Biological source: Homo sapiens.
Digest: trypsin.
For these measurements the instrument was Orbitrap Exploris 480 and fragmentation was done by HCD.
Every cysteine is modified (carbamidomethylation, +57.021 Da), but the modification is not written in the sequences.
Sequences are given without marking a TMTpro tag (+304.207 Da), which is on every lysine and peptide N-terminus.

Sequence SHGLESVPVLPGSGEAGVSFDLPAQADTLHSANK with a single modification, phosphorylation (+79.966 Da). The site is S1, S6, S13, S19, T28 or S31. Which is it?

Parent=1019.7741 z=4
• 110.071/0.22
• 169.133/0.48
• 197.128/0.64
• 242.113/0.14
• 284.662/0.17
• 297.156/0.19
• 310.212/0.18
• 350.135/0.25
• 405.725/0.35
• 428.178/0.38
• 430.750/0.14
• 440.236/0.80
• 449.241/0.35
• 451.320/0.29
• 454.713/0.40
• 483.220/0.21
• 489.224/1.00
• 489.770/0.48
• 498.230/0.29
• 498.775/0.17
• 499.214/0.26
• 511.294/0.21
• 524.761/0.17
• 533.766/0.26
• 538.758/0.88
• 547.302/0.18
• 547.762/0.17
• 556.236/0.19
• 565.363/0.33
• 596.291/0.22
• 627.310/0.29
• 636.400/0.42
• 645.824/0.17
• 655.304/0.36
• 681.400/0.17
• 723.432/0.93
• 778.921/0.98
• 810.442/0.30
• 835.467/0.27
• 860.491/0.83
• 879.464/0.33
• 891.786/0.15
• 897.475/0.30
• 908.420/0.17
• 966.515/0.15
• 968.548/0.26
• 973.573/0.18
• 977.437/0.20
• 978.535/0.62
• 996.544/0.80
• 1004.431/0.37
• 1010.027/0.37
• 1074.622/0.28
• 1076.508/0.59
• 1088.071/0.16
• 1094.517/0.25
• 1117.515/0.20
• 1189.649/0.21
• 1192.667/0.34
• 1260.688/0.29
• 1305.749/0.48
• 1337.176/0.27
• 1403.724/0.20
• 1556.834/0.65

Modified at S1: S(ph)HGLESVPVLPGSGEAGVSFDLPAQADTLHSANK. Modification at S1 explains b5²⁺ at 454.713 and b5 at 908.420; modification at S6 does not. b5²⁺ at 454.713, b6²⁺ at 498.230 and y24²⁺ at 1337.176 will fit S1 but will not fit S13. A modification at S1 accounts for b5²⁺ at 454.713, b6²⁺ at 498.230 and y16²⁺ at 1010.027, whereas one at S19 does not.

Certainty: 0.99
Ion assignments:
mz,ion
489.224,b6-H2O²⁺
778.921,y12²⁺
723.432,y4
538.758,b7-H2O²⁺
860.491,y5
996.544,b7-H3PO4
1556.834,y12
197.128,internal VP
1076.508,b7-H2O
1305.749,b10-H3PO4
169.133,internal VP-CO
636.400,y3
454.713,b5²⁺
428.178,internal PGSGE
1010.027,y16²⁺
449.241,b6-H3PO4²⁺
405.725,b5-H3PO4²⁺
1192.667,b9-H3PO4
565.363,y2
810.442,b5-H3PO4
897.475,b6-H3PO4
498.230,b6²⁺
451.320,y1
1260.688,y9
1074.622,y7
1337.176,y24²⁺
835.467,y13²⁺
499.214,internal PGSGEA
350.135,internal SFD
1094.517,b7
110.071,immonium H
596.291,b8²⁺
1189.649,y8
511.294,b2-H3PO4
483.220,internal PAQAD
1403.724,b10
977.437,b6-H2O
297.156,internal PAQ
973.573,y6
310.212,internal PVL
547.302,b8-H3PO4²⁺
498.775,b7-H3PO4²⁺
908.420,b5
645.824,b9²⁺
284.662,b3-H3PO4²⁺
681.400,b4-H3PO4
547.762,b7²⁺
1088.071,y18²⁺
966.515,y15²⁺
891.786,y24³⁺
242.113,internal PGS
430.750,y5²⁺